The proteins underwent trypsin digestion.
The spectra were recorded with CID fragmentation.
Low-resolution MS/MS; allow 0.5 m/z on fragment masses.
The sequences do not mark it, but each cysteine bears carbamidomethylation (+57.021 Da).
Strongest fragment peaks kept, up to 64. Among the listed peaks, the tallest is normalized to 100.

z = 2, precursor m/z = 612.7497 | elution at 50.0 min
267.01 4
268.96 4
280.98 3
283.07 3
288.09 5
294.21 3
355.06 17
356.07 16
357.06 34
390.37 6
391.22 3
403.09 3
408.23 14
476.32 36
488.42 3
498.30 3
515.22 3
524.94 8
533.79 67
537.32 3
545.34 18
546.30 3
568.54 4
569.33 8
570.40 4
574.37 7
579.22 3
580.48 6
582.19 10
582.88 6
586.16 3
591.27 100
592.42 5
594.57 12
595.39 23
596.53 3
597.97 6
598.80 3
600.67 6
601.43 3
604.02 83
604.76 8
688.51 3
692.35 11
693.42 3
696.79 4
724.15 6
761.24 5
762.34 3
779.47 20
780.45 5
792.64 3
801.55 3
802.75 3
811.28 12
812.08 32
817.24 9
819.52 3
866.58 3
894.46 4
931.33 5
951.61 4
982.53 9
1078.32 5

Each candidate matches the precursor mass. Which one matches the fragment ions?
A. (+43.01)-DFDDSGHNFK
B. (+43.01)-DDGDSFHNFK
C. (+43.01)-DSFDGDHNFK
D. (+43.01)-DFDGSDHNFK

B, namely (+43.01)-DDGDSFHNFK.

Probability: 0.85
Peaks accounted for: y(2) (294.21), y(3) (408.23), y(4) (545.34), y(5) (692.35), y(6) (779.47), y(7) (894.46), y(8)^2 (476.32), y(9)^2 (533.79), b(7) (817.24), b(8) (931.33), b(9) (1078.32), b(5)-H2O (515.22), prec-H2O^2 (604.02), y(4) 13C (546.30), y(5) 13C (693.42), y(6) 13C (780.45)